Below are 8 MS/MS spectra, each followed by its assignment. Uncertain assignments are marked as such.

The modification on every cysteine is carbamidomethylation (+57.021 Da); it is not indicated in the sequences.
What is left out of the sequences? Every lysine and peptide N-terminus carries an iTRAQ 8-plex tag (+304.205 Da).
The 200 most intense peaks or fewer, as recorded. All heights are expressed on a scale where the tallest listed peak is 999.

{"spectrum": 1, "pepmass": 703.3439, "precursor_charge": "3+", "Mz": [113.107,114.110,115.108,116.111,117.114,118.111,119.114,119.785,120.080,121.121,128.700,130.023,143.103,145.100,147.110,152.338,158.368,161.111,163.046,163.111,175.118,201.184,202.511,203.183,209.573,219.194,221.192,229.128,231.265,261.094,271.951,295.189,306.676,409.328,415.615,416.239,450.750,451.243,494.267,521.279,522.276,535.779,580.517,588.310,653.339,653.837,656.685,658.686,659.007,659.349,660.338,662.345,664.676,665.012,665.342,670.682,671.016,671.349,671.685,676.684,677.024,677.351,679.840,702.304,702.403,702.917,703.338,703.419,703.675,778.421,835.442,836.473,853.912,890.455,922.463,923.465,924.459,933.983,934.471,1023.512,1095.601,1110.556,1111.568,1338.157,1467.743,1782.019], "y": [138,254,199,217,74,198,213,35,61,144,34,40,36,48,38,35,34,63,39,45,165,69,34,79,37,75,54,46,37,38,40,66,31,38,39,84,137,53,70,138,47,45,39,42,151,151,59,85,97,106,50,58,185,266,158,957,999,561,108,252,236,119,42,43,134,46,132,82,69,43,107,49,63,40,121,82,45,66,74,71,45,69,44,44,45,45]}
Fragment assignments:
reporter ion	113.107
reporter ion	114.110
reporter ion	115.108
reporter ion	116.111
reporter ion	117.114
reporter ion	118.111
reporter ion	119.114
reporter ion	121.121
y1	175.118
y2-NH3	229.128
b2 2+	295.189
b4 2+	416.239
b5-H3PO4 2+	450.750
b6-H3PO4 2+	494.267
y5	521.279
b8-H3PO4 2+	588.310
b10-H3PO4 2+	660.338
precursor-H3PO4 3+	670.682
precursor-H3PO4 3+ isotope	671.016
precursor-H3PO4 3+ 2nd isotope	671.349
precursor-H3PO4 3+ 3rd isotope	671.685
precursor 3+	703.338
precursor 3+ isotope	703.675
y8	778.421
y9	835.442
y10	922.463
y10 isotope	923.465
y11	1023.512
y12	1110.556
y12 isotope	1111.568
Likeliest peptide: QRQNS(ph)STSGSGIFGAAR
Reliability: fairly high, 95%
Also possible: n/a
Elemental formula: C76[13C]7H139N29[15N]O32P
Theoretical neutral mass: 2107.0114 Da
Precursor error: -0.7 ppm
Organism: Phaeodactylum tricornutum
Neutral mass: 2107.010 Da
Order not shown by the fragments: Q1-R2, Q3-N4, S10-I12, F13-A16

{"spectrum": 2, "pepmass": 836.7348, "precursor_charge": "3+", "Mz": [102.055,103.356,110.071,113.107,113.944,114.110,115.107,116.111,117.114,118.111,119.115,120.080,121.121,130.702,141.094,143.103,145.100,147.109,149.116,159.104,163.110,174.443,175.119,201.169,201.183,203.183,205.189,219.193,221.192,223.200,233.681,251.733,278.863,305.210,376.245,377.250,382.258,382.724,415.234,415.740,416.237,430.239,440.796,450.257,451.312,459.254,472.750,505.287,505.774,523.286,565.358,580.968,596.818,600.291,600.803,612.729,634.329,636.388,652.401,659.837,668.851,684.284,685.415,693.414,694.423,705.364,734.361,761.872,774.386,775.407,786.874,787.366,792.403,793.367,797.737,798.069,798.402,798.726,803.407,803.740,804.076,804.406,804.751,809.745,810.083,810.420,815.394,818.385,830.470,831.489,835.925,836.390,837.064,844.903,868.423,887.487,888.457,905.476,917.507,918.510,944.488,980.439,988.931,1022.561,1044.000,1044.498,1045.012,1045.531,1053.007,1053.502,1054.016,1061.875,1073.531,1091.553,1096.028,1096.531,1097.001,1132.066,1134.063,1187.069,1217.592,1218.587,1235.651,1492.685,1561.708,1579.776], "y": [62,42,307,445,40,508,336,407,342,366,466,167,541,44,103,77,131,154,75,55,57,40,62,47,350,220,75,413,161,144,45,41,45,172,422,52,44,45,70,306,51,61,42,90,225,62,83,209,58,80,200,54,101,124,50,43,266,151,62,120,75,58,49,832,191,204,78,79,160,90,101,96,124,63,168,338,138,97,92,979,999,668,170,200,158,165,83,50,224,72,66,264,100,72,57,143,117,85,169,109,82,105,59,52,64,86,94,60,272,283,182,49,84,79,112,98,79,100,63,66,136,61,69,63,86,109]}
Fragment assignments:
imm. E	102.055
imm. H	110.071
reporter ion	113.107
reporter ion	114.110
reporter ion	115.107
reporter ion	116.111
reporter ion	117.114
reporter ion	118.111
reporter ion	119.115
reporter ion	121.121
tag ion	305.210
b1	376.245
b1 isotope	377.250
y5 2+	415.740
y6-H2O 2+	450.257
y1	451.312
y6 2+	459.254
b2	505.287
y7 2+	523.286
y2	565.358
y8 2+	596.818
b3	634.329
y3	636.388
y10-H3PO4 2+	659.837
y4	693.414
y4 isotope	694.423
b4	705.364
b5-H2O	774.386
b5	792.403
precursor-H3PO4 3+	803.740
precursor-H3PO4 3+ isotope	804.076
precursor-H3PO4 3+ 2nd isotope	804.406
y5	830.470
b6-H2O	887.487
y15-H3PO4 2+	888.457
b6	905.476
y6	917.507
y6 isotope	918.510
b7-H2O	944.488
b8-H2O	1073.531
b8	1091.553
b10-H3PO4	1217.592
b10-H3PO4 isotope	1218.587
b12-H3PO4	1492.685
Likeliest peptide: AEEASLGEGS(ph)FQSHGANK selected as M+1
Reliability: medium, 75%
Also possible: AEEAS(ph)LGEGSFQSHGANK selected as M+1 (very low, 25%)
Positional isomers that this scan does not fully resolve.
Organism: Phaeodactylum tricornutum
Neutral mass: 2507.183 Da (M+1 peak)

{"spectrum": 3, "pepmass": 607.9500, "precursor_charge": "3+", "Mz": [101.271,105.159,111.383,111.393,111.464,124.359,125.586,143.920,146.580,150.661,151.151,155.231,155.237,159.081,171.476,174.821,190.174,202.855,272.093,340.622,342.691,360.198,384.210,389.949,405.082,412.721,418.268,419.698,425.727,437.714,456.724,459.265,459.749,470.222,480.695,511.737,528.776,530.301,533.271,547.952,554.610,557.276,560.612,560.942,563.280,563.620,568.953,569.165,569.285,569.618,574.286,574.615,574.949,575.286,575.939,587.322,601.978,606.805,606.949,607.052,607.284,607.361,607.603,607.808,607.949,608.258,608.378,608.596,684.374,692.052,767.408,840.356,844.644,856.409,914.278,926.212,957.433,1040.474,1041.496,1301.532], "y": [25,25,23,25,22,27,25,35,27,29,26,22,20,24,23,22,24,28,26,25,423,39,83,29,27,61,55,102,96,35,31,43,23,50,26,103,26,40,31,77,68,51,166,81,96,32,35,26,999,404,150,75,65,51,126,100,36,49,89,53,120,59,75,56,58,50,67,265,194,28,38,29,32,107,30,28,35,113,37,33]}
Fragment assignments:
y7 2+	342.691
y3	360.198
y8-H2O 2+	384.210
y4	459.265
y5	530.301
y6	587.322
precursor 3+	607.949
y7	684.374
y8-H2O	767.408
b7-H3PO4	1040.474
Likeliest peptide: M(ox)S(ph)N(deam)TTTTPGAVQGR
Reliability: low, 50%
Also possible: M(ox)SNTTTT(ph)PGAVQGR selected as M+1 (very low, 10%)
Neutral mass: 1820.828 Da

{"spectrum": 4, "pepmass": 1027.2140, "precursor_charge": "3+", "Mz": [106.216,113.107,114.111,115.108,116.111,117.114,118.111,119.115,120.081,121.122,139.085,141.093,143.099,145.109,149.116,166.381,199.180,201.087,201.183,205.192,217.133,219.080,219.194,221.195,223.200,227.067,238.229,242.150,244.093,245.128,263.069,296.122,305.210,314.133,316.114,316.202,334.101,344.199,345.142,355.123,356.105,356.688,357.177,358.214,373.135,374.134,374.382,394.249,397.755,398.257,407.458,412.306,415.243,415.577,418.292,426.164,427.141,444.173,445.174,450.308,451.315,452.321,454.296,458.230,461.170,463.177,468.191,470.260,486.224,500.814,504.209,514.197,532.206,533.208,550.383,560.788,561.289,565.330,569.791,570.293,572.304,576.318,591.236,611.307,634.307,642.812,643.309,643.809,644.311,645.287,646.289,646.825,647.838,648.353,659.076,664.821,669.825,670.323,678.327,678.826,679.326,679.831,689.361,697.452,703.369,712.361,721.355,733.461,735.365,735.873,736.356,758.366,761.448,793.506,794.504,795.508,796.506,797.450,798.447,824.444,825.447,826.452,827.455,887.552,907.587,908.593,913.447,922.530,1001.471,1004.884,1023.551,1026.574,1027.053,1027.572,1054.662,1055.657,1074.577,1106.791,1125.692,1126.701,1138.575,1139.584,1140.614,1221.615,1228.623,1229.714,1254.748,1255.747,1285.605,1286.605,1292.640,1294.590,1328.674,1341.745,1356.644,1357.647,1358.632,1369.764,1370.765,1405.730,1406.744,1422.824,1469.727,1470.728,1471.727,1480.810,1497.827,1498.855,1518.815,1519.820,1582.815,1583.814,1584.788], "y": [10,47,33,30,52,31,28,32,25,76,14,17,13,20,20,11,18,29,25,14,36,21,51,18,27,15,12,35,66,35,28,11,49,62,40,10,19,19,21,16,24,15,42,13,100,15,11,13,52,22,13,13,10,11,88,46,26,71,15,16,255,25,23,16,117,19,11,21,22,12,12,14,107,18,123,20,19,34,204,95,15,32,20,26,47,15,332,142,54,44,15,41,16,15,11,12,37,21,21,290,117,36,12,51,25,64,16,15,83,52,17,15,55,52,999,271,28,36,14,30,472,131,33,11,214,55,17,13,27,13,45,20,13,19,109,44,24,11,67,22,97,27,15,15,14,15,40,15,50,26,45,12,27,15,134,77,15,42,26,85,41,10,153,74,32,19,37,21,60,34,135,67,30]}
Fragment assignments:
reporter ion	113.107
reporter ion	114.111
reporter ion	115.108
reporter ion	116.111
reporter ion	117.114
reporter ion	118.111
reporter ion	119.115
reporter ion	121.122
internal EA	201.087
internal PF-CO	217.133
internal M(ox)A	219.080
internal IQ	242.150
internal QD	244.093
internal PF	245.128
internal DM(ox)	263.069
internal PTD-H2O	296.122
tag ion	305.210
internal PTD	314.133
internal DEA	316.114
internal QDE-H2O	355.123
internal IQD	357.177
internal QDE	373.135
y4 2+	397.755
y4 2+ isotope	398.257
b1	418.292
internal QDEA	444.173
internal QDEA isotope	445.174
y1	451.315
y1 isotope	452.321
y5 2+	454.296
internal PTDM(ox)	461.170
internal DEAF	463.177
internal LIQD	470.260
internal PTDM(ox)A	532.206
internal PTDM(ox)A isotope	533.208
y2	550.383
internal PTDM(ox)AL	645.287
internal PTDM(ox)AL isotope	646.289
y3	697.452
b3	712.361
y4	794.504
y4 isotope	795.508
y4 2nd isotope	796.506
y11-NH3 2+	797.450
b4	825.447
b4 isotope	826.452
b4 2nd isotope	827.455
y5	907.587
y5 isotope	908.593
b6	1023.551
y6	1054.662
y6 isotope	1055.657
y7	1125.692
y7 isotope	1126.701
b7	1138.575
b7 isotope	1139.584
b8-CH4SO	1221.615
y8	1254.748
y8 isotope	1255.747
b8	1285.605
b8 isotope	1286.605
b9-CH4SO	1292.640
b9	1356.644
b9 isotope	1357.647
y9	1369.764
y9 isotope	1370.765
b10-CH4SO	1405.730
b10-CH4SO isotope	1406.744
b10	1469.727
b10 isotope	1470.728
b10 2nd isotope	1471.727
y10	1497.827
b11-CH4SO	1518.815
b11-CH4SO isotope	1519.820
b11	1582.815
b11 isotope	1583.814
Likeliest peptide: LM(diox)MLPTDM(ox)ALIQDEAFLPFVK
Reliability: low, 50%
Also possible: LMM(diox)LPTDM(ox)ALIQDEAFLPFVK (low, 40%)
Positional isomers that this scan does not fully resolve.
Organism: Phaeodactylum tricornutum
Neutral mass: 3078.620 Da

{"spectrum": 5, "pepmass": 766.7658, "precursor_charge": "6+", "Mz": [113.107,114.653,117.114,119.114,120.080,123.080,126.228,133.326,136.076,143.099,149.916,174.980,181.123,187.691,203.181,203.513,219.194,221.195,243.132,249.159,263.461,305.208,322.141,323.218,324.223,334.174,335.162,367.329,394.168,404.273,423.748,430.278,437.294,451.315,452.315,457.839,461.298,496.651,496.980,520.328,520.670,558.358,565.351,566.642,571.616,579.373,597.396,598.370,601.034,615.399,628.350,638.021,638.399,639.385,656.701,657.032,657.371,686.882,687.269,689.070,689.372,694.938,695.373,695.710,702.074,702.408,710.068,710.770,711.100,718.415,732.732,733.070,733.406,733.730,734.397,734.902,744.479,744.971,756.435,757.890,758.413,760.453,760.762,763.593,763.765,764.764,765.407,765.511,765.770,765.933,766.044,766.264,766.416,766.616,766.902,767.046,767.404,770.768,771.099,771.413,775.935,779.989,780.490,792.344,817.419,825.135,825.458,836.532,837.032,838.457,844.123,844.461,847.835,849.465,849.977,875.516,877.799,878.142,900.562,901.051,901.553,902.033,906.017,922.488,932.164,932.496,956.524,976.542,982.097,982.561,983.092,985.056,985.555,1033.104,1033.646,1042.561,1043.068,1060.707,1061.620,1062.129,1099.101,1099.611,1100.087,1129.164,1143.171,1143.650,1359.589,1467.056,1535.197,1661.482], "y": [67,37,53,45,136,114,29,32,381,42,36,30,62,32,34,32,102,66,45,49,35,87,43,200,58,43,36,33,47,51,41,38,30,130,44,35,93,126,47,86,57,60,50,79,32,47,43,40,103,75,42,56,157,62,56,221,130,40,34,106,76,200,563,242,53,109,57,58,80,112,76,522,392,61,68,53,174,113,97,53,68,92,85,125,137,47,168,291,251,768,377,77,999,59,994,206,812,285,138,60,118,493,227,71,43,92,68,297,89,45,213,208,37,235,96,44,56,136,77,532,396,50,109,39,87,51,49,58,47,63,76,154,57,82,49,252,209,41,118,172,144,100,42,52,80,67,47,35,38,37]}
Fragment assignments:
reporter ion	113.107
reporter ion	117.114
reporter ion	119.114
imm. Y	136.076
internal IE	243.132
internal GYL	334.174
y1	451.315
y1 isotope	452.315
b2	461.298
b3	558.358
y10 3+	566.642
y12 3+	638.021
b7 2+	638.399
y6 2+	639.385
y13 3+	657.032
y13 3+ isotope	657.371
b8 2+	694.938
y14 3+	695.373
y14 3+ isotope	695.710
y8 2+	718.415
y15 3+	733.070
y15 3+ isotope	733.406
b9 2+	744.479
precursor-H2O 6+	763.593
precursor-NH3 6+	763.765
y16 3+	770.768
y16 3+ isotope	771.099
y9 2+	775.935
b10 2+	779.989
b10 2+ isotope	780.490
y17 3+	825.135
b11 2+	836.532
b11 2+ isotope	837.032
y18 3+	844.123
y18 3+ isotope	844.461
y10 2+	849.465
y19 3+	877.799
b12 2+	901.051
b12 2+ isotope	901.553
y11 2+	906.017
y20 3+	932.164
y20 3+ isotope	932.496
y12 2+	956.524
y13-NH3 2+	976.542
y13 2+	985.056
y13 2+ isotope	985.555
b14 2+	1033.104
y14 2+	1042.561
y14 2+ isotope	1043.068
b15 2+	1061.620
b15 2+ isotope	1062.129
y15 2+	1099.101
y15 2+ isotope	1099.611
b16 2+	1143.171
Likeliest peptide: GVPLKGDIVAIEYTGYLIDGTIFDASHAEGKK selected as M+1
Reliability: high, 99%
Also possible: n/a
Elemental formula: C182[13C]28H337N49[15N]4O60
Theoretical neutral mass: 4593.5769 Da
Organism: Phaeodactylum tricornutum
Neutral mass: 4594.551 Da (M+1 peak)
Order not shown by the fragments: G1-V2, L4-D7, A25-S26, H27-K31

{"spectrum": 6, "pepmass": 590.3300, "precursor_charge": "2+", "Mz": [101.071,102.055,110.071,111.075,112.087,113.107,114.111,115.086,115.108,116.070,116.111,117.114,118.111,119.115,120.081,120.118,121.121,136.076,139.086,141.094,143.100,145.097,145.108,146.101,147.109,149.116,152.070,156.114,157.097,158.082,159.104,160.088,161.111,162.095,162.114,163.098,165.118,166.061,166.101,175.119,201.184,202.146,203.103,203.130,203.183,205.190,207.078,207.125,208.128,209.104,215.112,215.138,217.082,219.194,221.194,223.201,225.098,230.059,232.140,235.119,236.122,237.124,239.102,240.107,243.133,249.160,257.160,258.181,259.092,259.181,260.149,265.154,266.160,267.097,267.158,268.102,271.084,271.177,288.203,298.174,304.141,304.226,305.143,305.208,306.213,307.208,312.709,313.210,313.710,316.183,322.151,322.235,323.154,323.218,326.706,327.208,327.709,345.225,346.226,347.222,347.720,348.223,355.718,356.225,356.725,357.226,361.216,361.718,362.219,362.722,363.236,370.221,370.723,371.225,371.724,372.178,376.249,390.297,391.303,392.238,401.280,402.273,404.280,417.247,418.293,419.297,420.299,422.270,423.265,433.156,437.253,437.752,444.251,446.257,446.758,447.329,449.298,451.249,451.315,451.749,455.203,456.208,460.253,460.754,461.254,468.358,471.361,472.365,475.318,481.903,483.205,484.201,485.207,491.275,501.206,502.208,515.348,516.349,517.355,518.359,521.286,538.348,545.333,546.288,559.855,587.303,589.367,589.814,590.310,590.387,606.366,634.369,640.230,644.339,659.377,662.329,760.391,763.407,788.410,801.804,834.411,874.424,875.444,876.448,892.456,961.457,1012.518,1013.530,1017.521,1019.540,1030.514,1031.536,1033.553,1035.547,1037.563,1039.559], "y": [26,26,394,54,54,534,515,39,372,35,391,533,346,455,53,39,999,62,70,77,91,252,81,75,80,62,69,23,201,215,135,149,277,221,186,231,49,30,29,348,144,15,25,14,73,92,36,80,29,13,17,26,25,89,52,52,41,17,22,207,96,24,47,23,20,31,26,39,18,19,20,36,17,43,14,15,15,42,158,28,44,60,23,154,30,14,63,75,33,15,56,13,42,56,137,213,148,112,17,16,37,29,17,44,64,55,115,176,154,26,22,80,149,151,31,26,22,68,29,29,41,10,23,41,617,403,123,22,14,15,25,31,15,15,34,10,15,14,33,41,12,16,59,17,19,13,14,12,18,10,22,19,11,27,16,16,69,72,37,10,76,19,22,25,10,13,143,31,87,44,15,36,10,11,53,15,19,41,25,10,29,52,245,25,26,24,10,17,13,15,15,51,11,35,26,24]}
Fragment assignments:
imm. E	102.055
imm. R-NH3	112.087
reporter ion	113.107
reporter ion	114.111
reporter ion	115.108
reporter ion	116.111
reporter ion	117.114
reporter ion	118.111
reporter ion	119.115
reporter ion	120.118
reporter ion	121.121
y1	175.119
y2-NH3	271.177
y2	288.203
b1	392.238
y3	417.247
b2	521.286
y4	546.288
a3	606.366
b3	634.369
y5	659.377
b4	763.407
y6	788.410
b5-NH3	875.444
b5-NH3 isotope	876.448
b5	892.456
Likeliest peptide: SEIQ(deam)ELR
Reliability: medium, 80%
Also possible: n/a
Neutral mass: 1178.645 Da

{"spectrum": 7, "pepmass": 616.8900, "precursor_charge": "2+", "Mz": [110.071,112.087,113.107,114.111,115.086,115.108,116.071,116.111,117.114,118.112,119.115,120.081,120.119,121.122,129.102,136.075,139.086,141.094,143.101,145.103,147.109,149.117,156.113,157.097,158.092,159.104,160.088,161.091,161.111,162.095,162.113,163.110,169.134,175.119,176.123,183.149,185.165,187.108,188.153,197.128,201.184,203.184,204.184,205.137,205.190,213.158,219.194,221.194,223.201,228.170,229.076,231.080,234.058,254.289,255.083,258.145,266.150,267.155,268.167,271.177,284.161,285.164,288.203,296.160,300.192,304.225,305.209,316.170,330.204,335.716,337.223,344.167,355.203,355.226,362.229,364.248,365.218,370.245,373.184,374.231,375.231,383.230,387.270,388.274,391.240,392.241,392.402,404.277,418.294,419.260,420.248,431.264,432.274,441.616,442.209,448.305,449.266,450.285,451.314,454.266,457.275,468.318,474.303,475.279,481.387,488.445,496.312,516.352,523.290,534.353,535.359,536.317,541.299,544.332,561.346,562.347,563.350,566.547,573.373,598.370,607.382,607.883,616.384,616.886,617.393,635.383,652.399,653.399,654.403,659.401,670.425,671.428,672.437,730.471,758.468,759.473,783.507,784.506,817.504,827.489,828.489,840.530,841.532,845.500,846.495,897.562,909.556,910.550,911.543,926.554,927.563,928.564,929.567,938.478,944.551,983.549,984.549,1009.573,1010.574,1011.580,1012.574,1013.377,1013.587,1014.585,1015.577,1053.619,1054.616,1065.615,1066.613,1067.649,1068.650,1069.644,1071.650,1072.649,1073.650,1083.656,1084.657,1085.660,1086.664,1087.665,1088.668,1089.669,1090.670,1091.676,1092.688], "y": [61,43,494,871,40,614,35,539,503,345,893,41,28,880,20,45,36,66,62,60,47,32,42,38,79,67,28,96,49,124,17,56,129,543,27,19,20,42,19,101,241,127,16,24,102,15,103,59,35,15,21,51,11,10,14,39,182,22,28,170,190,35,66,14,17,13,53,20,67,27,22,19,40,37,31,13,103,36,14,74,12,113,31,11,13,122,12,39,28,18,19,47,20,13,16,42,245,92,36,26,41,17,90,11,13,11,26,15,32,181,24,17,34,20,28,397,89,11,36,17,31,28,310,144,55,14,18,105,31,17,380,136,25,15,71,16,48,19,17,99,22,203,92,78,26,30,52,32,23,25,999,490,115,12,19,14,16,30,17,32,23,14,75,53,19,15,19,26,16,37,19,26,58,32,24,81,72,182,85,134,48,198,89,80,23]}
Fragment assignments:
imm. R-NH3	112.087
reporter ion	113.107
reporter ion	114.111
reporter ion	115.108
reporter ion	116.111
reporter ion	117.114
reporter ion	118.112
reporter ion	119.115
reporter ion	120.119
reporter ion	121.122
y1-NH3	158.092
y1	175.119
y1 isotope	176.123
internal PVS-H2O	266.150
internal PVS-H2O isotope	267.155
internal GLP	268.167
y2-NH3	271.177
internal PVS	284.161
internal PVS isotope	285.164
y2	288.203
internal SVL	300.192
y6 2+	335.716
a1	364.248
y3-NH3	370.245
internal PVSV	383.230
y3	387.270
y3 isotope	388.274
b1	392.241
b2	449.266
y4-NH3	457.275
y4	474.303
internal PVSVL	496.312
a3	534.353
a3 isotope	535.359
b3	562.347
b3 isotope	563.350
y5	573.373
precursor-H2O 2+	607.382
precursor-H2O 2+ isotope	607.883
precursor 2+	616.384
precursor 2+ isotope	616.886
precursor 2+ 2nd isotope	617.393
y6-NH3	653.399
y6-NH3 isotope	654.403
b4	659.401
y6	670.425
y6 isotope	671.428
y6 2nd isotope	672.437
a5	730.471
b5	758.468
b5 isotope	759.473
y7	783.507
y7 isotope	784.506
a6	817.504
b6-H2O	827.489
b6-H2O isotope	828.489
y8	840.530
y8 isotope	841.532
b6	845.500
b7-H2O	926.554
b7-H2O isotope	927.563
b7-H2O 2nd isotope	928.564
b7-H2O 3rd isotope	929.567
Likeliest peptide: SGLPVSVLR selected as M+1
Reliability: high, 99%
Also possible: n/a
Elemental formula: C48[13C]7H98N15[15N]O15
Theoretical neutral mass: 1230.7603 Da
Organism: Phaeodactylum tricornutum
Neutral mass: 1231.765 Da (M+1 peak)
Order not shown by the fragments: none

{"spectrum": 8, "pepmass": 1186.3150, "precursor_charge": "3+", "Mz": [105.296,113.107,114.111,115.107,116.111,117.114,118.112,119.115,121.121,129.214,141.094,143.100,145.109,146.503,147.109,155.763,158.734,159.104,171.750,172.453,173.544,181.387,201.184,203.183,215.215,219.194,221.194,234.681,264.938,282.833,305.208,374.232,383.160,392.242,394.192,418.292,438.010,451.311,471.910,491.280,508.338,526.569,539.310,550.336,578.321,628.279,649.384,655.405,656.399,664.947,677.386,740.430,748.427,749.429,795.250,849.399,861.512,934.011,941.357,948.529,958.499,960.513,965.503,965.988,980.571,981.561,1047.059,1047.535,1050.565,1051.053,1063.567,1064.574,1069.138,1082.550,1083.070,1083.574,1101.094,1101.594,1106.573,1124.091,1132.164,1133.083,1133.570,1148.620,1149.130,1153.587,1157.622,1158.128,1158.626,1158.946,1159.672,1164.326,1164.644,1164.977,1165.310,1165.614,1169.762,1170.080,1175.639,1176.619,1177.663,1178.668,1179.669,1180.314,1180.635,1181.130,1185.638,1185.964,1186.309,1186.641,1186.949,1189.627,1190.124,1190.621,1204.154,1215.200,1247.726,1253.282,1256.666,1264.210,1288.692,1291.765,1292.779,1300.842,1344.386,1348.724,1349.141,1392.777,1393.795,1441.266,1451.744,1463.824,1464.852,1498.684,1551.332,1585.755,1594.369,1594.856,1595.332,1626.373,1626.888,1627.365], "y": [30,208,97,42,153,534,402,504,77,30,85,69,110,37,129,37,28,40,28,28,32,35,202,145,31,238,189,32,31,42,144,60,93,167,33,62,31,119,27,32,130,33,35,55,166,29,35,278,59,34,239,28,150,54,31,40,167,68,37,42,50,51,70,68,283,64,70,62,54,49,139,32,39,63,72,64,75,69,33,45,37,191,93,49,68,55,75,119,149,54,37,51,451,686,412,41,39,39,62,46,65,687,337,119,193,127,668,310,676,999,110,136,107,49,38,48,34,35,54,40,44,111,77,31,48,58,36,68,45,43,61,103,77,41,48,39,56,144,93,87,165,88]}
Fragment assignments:
reporter ion	113.107
reporter ion	114.111
reporter ion	115.107
reporter ion	116.111
reporter ion	117.114
reporter ion	118.112
reporter ion	119.115
reporter ion	121.121
b1	392.242
y1	451.311
y2	508.338
a2	550.336
b2	578.321
a3	649.384
y3	655.405
b3	677.386
b4	748.427
b4 isotope	749.429
b5	861.512
b6	948.529
y21 3+	960.513
b12 2+	965.503
y6	980.571
b13 2+	1047.059
b7	1063.567
b7 isotope	1064.574
b14 2+	1082.550
b15-H2O 2+	1124.091
b15 2+	1133.083
precursor-CH4SO 3+	1164.644
precursor-CH4SO 3+ isotope	1164.977
precursor-CH4SO 3+ 2nd isotope	1165.310
y8	1178.668
y8 isotope	1179.669
precursor-NH3 3+	1180.314
precursor 3+	1185.964
b16 2+	1189.627
b16 2+ isotope	1190.124
b16 2+ 2nd isotope	1190.621
b18 2+	1288.692
y9	1291.765
y9 isotope	1292.779
y10	1392.777
y11	1463.824
Likeliest peptide: SWVALSDSM(ox)AEKYATLPTPIDFGK selected as M+1
Reliability: high, 99%
Also possible: n/a
Elemental formula: C141[13C]21H255N36[15N]3O47S
Theoretical neutral mass: 3554.9099 Da
Organism: Phaeodactylum tricornutum
Neutral mass: 3555.923 Da (M+1 peak)
Order not shown by the fragments: S8-K12, P17-T18, P19-D21

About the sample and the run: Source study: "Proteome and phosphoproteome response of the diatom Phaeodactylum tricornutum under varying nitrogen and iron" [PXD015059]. The material is from Phaeodactylum tricornutum. The diatom Phaeodactylum tricornutum was grown under varying iron levels over a diel cycle, or under short-term nitrogen changes with different nitrogen sources. The proteome and phosphoproteome were profiled with iTRAQ labelling to find phosphorylation changes tied to nutrient status. The protein sample was treated with trypsin for digestion. The experiment used LTQ Orbitrap Velos as its mass spectrometer.